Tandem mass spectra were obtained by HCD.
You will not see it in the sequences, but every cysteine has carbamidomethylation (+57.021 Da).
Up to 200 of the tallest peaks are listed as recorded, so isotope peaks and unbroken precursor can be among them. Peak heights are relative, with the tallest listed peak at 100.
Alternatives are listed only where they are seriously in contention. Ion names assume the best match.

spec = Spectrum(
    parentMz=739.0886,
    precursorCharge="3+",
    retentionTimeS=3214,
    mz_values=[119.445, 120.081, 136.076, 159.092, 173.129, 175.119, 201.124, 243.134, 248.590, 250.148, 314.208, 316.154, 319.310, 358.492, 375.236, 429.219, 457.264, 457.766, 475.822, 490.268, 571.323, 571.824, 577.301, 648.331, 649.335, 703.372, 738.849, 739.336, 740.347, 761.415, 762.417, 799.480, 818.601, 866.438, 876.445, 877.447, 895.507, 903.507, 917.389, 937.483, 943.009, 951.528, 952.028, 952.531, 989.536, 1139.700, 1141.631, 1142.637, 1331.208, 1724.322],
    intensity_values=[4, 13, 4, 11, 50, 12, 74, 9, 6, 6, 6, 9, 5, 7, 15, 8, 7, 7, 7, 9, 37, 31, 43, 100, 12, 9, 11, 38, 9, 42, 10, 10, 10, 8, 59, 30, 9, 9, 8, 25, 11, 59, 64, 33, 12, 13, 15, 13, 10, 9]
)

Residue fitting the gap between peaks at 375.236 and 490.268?
gap=115.032; residue=aspartate (D); residue mass=115.027

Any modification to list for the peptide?
None.

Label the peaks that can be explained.
- 173.129: a2
- 175.119: y1
- 201.124: b2
- 314.208: b3
- 316.154: y6-NH3²⁺
- 375.236: y3
- 490.268: y4
- 577.301: y5
- 648.331: y6
- 649.335: y6 iso1
- 761.415: y7
- 762.417: y7 iso1
- 876.445: y8
- 877.447: y8 iso1
- 943.009: y18-NH3²⁺
- 951.528: y18²⁺
- 952.028: y18²⁺ iso1
- 952.531: y18²⁺ iso2
- 989.536: y9
- 1139.700: b11

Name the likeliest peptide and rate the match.
  SLLPPRPPPALSLDIASDSLR, 99%

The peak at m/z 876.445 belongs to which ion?
The ion y8 accounts for m/z 876.445: the last 8 residues (DIASDSLR), charge 1+.

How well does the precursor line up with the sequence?
Error in ppm: +3.0 (calculated m/z 739.0863).

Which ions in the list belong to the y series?
y1, y3, y4, y5, y6, y7, y8, y9 and y18.

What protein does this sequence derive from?
Phosphatidylinositol polyphosphate 5-phosphatase type IV (INPP5E, Q9NRR6), residues 187 to 207.